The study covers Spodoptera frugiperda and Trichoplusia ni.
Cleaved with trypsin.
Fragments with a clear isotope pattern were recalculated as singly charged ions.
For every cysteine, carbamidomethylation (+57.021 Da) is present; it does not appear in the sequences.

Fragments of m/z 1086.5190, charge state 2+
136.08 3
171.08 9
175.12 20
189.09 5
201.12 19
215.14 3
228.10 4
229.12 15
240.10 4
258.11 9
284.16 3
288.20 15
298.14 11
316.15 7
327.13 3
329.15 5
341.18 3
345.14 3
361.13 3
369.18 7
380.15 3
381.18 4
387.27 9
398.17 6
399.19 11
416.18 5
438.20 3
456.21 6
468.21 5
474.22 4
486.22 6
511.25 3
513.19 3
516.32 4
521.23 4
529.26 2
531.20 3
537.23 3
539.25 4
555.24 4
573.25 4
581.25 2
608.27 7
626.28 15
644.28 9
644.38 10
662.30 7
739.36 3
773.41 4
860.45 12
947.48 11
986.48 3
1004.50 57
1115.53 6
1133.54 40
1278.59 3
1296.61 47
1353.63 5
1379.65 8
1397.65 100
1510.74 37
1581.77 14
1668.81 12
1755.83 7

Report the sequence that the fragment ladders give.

In neutral form, the 2+ precursor at m/z 1086.5190 has a mass of 2171.023 Da.

y fragments, read from the C-terminus, starting with one water and one proton (19.018):
y1 175.12: +156.10 = R
y2 288.20: +113.08 = L/I
y3 387.27: +99.07 = V
y4 516.32: +129.05 = E
y5 644.38: +128.06 = Q
y6 773.41: +129.03 = E
y7 860.45: +87.04 = S
y8 947.48: +87.03 = S
y9 1004.50: +57.02 = G
y10 1133.54: +129.04 = E
y11 1296.61: +163.07 = Y
y12 1397.65: +101.04 = T
y13 1510.74: +113.09 = L/I
y14 1581.77: +71.03 = A
y15 1668.81: +87.04 = S
y16 1755.83: +87.02 = S
What is left from the last y ion to MH+: 416.20 = a gap of unknown composition

b series read N-terminus first; origin at a proton (1.007):
b2 229.12: +228.11 = a gap consistent with D + L/I, or E + V, or M + P
b3 316.15: +87.03 = S
b 662.30: +346.15 = a gap of unknown composition

Between the cleavages of b 316.15 and y 1755.83, by the precursor mass: 101.06 = T

Together the steps give [228.11]STSSALTYEGSSEQEVLR, with each open stretch written as its mass. Any L could be I.

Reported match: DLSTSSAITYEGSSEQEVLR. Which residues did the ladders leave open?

228.11: DL, 228.111 by calculation
The peptide's calculated mass is 2171.023 Da.

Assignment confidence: 0.98
Labelled peaks:
136.08	Imm-Y
171.08	ST-H2O internal
175.12	y1
189.09	ST internal
201.12	a2
215.14	IT internal
229.12	b2
240.10	EQ-H2O internal
258.11	EQ internal
288.20	y2
298.14	b3-H2O
316.15	b3
327.13	SEQ-H2O internal
345.14	SEQ internal
361.13	EGSS internal
387.27	y3
399.19	b4-H2O
486.22	b5-H2O
516.32	y4
573.25	b6-H2O
644.28	b7-H2O
644.38	y5
662.30	b7
773.41	y6
860.45	y7
947.48	y8
986.48	y9-H2O
1004.50	y9
1115.53	y10-H2O
1133.54	y10
1278.59	y11-H2O
1296.61	y11
1379.65	y12-H2O
1397.65	y12
1510.74	y13
1581.77	y14
1668.81	y15
1755.83	y16